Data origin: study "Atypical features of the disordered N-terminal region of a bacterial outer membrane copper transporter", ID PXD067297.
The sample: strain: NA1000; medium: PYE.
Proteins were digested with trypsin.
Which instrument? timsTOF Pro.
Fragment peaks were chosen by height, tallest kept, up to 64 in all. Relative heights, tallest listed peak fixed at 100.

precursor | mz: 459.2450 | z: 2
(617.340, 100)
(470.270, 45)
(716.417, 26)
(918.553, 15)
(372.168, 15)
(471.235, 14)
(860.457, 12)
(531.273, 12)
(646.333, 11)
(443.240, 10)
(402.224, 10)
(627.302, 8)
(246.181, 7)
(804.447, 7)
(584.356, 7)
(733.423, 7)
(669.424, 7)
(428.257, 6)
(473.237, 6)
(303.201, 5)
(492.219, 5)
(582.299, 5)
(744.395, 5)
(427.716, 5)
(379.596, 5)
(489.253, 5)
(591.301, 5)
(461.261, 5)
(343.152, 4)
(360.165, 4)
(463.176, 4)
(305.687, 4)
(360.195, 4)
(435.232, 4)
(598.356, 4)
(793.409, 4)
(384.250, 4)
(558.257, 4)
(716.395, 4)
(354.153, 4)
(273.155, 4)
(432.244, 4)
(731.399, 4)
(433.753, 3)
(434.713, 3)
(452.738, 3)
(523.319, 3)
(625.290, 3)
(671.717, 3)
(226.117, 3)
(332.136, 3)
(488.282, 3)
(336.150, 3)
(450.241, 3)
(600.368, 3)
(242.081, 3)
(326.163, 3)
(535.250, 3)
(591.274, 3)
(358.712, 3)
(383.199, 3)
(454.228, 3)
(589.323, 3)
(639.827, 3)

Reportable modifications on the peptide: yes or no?
None to report.

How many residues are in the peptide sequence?
Number of residues: 9.

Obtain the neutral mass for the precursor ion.
916.475 Da; that is (m/z − 1.00728) times 2.

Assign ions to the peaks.
617.340 y_5, 470.270 y_4, 372.168 internal-FSH, 471.235 internal-VFSH, 860.457 y_8, 402.224 y_7^2+, 246.181 y_2, 354.153 internal-FSH-H2O, 450.241 precursor-H2O^2+, 535.250 b_6, 358.712 y_6^2+

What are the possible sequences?
GGSVFSHVK
Confidence: 99%
Next best: nothing close

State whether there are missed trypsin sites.
Zero missed sites.